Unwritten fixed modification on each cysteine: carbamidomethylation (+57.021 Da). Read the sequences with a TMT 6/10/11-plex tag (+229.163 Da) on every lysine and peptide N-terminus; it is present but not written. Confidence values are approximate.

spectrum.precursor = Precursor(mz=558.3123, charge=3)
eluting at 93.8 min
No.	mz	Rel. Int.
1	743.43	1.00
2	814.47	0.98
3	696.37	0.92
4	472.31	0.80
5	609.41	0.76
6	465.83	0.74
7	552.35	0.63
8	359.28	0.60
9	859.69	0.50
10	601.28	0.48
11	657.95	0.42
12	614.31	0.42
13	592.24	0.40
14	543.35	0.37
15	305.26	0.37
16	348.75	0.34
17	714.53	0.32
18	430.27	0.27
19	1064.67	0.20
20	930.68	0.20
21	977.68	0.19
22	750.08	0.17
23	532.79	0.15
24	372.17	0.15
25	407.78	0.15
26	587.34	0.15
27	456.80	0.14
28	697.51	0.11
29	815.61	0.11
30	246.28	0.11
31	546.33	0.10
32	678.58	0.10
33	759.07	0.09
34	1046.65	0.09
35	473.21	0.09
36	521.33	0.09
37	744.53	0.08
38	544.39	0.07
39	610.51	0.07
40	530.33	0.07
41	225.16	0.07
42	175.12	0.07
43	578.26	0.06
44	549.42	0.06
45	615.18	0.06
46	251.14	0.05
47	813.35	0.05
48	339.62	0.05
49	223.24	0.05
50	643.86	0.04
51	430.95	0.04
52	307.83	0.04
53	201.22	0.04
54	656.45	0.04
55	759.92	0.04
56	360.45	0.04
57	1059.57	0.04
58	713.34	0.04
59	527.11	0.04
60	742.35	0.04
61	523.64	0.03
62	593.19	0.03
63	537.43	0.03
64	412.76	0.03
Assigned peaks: {"y1": 175.12, "y2": 246.28, "y6^2+": 348.75, "y3 or b1": 359.28, "b6^2+": 407.78, "y7^2+": 430.27, "y8-H2O^2+": 456.80, "y8^2+": 465.83, "y4 or b2": 472.31, "y9-H2O^2+": 521.33, "y9^2+": 530.33, "b8^2+": 532.79, "b3": 543.35, "b3 13C": 544.39, "parent-H2O^3+": 552.35, "b9^2+ or y11^2+": 601.28, "y5": 609.41, "y5 13C": 610.51, "b4": 614.31, "b4 13C": 615.18, "y12^2+ or b10^2+": 657.95, "y6": 696.37, "y6 13C": 697.51, "b11^2+": 714.53, "b5": 743.43, "b5 13C": 744.53, "b12^2+": 750.08, "b6": 814.47, "b6 13C": 815.61, "y8": 930.68, "b7": 977.68, "b8-H2O": 1046.65, "y9": 1059.57, "b8": 1064.67}
Peptide matches:
1. EIAAEAYSHILAR - 99%
Mods: only the fixed ones | Calculated monoisotopic mass: 1671.9147 Da | Share of listed intensity explained: 80% | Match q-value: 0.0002 | Observed mass: 1671.915 Da | Stretches of unproven order: E1-A3, H9-L11

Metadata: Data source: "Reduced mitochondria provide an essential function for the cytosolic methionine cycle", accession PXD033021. This sample is of Paratrimastix pyriformis origin. Sample details: material: cells; tmt channels: differential centrifugation subcellular fractions (LOPIT). For digestion, trypsin was used. Which instrument and fragmentation? Orbitrap Fusion and CID. MS2 resolution: low (0.5 m/z tolerance).